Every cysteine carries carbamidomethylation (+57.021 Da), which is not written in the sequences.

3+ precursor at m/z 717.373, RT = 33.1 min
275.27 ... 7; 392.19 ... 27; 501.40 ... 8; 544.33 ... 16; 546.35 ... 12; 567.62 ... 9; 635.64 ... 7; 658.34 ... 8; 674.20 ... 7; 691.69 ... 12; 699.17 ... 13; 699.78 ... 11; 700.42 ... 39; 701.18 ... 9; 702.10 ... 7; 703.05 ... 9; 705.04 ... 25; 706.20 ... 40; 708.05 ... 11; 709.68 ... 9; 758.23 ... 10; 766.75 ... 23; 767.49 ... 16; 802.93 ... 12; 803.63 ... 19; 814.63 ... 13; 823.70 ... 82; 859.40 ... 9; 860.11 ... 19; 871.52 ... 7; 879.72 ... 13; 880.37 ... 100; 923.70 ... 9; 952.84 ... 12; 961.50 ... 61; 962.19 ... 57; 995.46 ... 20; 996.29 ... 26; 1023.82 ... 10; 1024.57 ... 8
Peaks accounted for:
275.27 → y2 +KK
709.68 → y13++
766.75 → y14++ +D
823.70 → y15++ +I
880.37 → y16++ +L
961.50 → y17++ +Y
392.19 → b3 +NNY
859.40 → y8-H2O
700.42 → y13-H2O++
814.63 → y15-H2O++
Possible sequences:
- NNYLIDEGIKIDGDSLDKK | fairly confident, 90%
Formula: C93H152N24O34 | Monoisotopic mass: 2149.0903 Da | Cleavages seen: 6 of 18 | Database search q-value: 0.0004 | Protein: Uncharacterized protein (FXB42_13325, A0A5D0WKW6) | Residues: 240-258 | Protein's organism: Acetobacterium wieringae | Measured neutral mass: 2149.097 Da | Residues whose order the peaks leave open: E7-D17

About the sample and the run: The study's record names Acetobacterium wieringae and Anaerotignum neopropionicum DSM 3847. Conditions of this sample: strain: Acetobacterium wieringae strain JM + Anaerotignum neopropionicum DSM 3847; material: cell pellet; treatment: carbon monoxide with 20 mM acetate; medium: basal medium with 1 mM formate, 0.1 g/L yeast extract, 20 mM acetate, CO/N2/CO2 (50:30:20) headspace; time: day 15; extract: SDS lysate, in-gel trypsin digest; fraction: gel slice 2. Cleaved with trypsin. Note that the data were acquired on LTQ Orbitrap with CID fragmentation. Fragment m/z values are accurate only to about 0.5.